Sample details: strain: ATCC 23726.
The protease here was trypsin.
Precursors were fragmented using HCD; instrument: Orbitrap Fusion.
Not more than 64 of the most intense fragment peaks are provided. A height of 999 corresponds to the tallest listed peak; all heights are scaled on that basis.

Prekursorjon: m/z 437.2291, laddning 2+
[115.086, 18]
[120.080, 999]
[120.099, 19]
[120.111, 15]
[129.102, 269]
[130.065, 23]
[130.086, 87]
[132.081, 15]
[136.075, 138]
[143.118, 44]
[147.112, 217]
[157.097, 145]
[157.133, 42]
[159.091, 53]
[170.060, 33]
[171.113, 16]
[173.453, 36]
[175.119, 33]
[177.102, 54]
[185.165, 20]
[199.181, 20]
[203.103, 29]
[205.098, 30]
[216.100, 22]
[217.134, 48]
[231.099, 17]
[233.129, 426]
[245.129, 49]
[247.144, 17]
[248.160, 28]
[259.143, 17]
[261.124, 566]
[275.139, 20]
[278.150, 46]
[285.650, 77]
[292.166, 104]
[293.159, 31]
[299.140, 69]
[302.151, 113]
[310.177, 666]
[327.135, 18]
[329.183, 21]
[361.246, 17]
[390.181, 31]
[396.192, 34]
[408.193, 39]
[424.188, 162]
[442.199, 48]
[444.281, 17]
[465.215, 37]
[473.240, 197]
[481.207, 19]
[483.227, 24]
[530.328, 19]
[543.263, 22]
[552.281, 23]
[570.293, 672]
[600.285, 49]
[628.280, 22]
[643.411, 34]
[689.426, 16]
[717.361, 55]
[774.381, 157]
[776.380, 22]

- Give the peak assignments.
  147.112 = y1, 310.177 = y2, 473.240 = y3, 570.293 = y4, 285.650 = y4^2, 717.361 = y5, 774.381 = y6, 157.097 = b2, 130.086 = y1-NH3, 292.166 = y2-H2O, 552.281 = y4-H2O, 129.102 = a2, 177.102 = internal GF-CO, 205.098 = internal GF, 217.134 = internal FP-CO, 233.129 = internal PY-CO, 245.129 = internal FP, 261.124 = internal PY, 299.140 = internal YY-CO, 302.151 = internal GFP, 327.135 = internal YY, 408.193 = internal FPY, 424.188 = internal PYY, 465.215 = internal GFPY, 120.080 = F immonium, 136.075 = Y immonium

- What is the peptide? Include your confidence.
  1) VGFPYYK, very strong, 99%

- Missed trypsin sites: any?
  None present.

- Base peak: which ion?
  The ion at m/z 120.080 is F immonium, corresponding to the immonium ion of phenylalanine.

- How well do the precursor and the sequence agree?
  From the calculated m/z, 437.2289, an error of +0.5 ppm follows.

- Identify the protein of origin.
  Serine/threonine protein kinase (HMPREF0397_2114, D5RFX9), residues 330 to 336.